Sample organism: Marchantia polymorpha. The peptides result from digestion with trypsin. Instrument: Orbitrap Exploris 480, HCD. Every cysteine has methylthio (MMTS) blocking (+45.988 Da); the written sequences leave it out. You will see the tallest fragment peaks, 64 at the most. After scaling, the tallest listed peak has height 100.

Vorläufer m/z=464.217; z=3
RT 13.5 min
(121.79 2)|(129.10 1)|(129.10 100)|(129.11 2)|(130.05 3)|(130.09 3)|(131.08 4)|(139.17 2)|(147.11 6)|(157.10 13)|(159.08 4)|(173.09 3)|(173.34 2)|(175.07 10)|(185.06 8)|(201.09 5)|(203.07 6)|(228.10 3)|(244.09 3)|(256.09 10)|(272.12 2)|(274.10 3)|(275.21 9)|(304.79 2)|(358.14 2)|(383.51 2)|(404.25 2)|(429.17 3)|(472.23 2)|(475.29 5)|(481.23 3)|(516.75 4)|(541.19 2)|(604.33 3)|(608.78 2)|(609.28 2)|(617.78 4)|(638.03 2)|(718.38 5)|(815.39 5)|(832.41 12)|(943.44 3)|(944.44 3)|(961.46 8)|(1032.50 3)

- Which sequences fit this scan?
  GVDSAENNEAEKK
Reliability: 99%

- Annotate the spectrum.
  129.10 a2, 130.09 y1-NH3, 131.08 SA-CO internal, 147.11 y1, 157.10 b2, 159.08 SA internal, 173.09 AE-CO internal, 175.07 DS-CO internal, 185.06 DS-H2O internal, 201.09 AE internal, 203.07 DS internal, 244.09 EN internal, 256.09 DSA-H2O internal, 272.12 b3, 274.10 DSA internal, 275.21 y2, 358.14 ENN internal, 404.25 y3, 429.17 AENN internal, 472.23 y8-H2O²⁺, 475.29 y4, 481.23 y8²⁺, 516.75 y9²⁺, 604.33 y5, 608.78 y11-H2O²⁺, 609.28 y11-H2O²⁺ 13C, 617.78 y11²⁺, 718.38 y6, 815.39 y7-NH3, 832.41 y7, 943.44 y8-H2O, 944.44 y8-H2O 13C, 961.46 y8, 1032.50 y9

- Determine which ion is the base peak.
  The m/z 129.10 peak is a2, meaning the first 2 residues (GV), charge 1+, minus CO.